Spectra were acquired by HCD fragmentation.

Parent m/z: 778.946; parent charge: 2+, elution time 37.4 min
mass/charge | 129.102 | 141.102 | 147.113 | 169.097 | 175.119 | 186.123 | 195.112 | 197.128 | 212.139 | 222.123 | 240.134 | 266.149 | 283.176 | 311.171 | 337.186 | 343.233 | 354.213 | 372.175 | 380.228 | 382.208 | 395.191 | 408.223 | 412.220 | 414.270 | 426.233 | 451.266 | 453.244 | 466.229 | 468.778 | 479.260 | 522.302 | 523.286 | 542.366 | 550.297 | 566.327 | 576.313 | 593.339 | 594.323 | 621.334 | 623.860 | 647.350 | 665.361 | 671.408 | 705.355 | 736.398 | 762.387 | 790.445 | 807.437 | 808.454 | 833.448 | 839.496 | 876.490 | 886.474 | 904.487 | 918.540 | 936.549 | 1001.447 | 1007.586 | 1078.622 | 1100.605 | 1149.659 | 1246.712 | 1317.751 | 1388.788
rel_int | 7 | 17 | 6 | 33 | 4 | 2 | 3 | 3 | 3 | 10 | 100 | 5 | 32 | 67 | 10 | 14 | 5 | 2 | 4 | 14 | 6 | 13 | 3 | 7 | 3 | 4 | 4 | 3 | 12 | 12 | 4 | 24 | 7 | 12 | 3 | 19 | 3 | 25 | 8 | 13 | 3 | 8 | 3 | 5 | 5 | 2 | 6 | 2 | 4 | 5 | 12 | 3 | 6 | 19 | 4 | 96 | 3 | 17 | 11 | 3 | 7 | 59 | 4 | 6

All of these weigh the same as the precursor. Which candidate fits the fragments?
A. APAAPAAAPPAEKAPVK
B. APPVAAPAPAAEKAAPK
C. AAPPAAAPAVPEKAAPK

The answer is APAAPAAAPPAEKAPVK, option A. Count of matched b and y ions: 23 for A, 4 for B and 12 for C.

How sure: 99%
Peaks accounted for:
m/z 129.102: y(1)-H2O
m/z 141.102: a(2)
m/z 147.113: y(1)
m/z 169.097: b(2)
m/z 195.112: internal-PP
m/z 197.128: internal-PV
m/z 212.139: a(3)
m/z 222.123: b(3)-H2O
m/z 240.134: b(3)
m/z 266.149: internal-APP
m/z 283.176: a(4)
m/z 311.171: b(4)
m/z 337.186: internal-PAAP
m/z 343.233: y(3)
m/z 380.228: a(5)
m/z 395.191: internal-PPAE
m/z 408.223: b(5)
m/z 414.270: y(4)
m/z 426.233: internal-PAEK
m/z 451.266: a(6)
m/z 468.778: y(9)++
m/z 479.260: b(6)
m/z 522.302: a(7)
m/z 523.286: internal-PPAEK
m/z 542.366: y(5)
m/z 550.297: b(7)
m/z 566.327: y(12)-H2O++
m/z 593.339: a(8)
m/z 594.323: internal-PPAEKA
m/z 621.334: b(8)
m/z 623.860: y(13)++
m/z 647.350: b(15)-H2O++
m/z 671.408: y(6)
m/z 839.496: y(8)
m/z 886.474: b(11)
m/z 918.540: y(9)-H2O
m/z 936.549: y(9)
m/z 1007.586: y(10)
m/z 1078.622: y(11)
m/z 1149.659: y(12)
m/z 1246.712: y(13)
m/z 1317.751: y(14)
m/z 1388.788: y(15)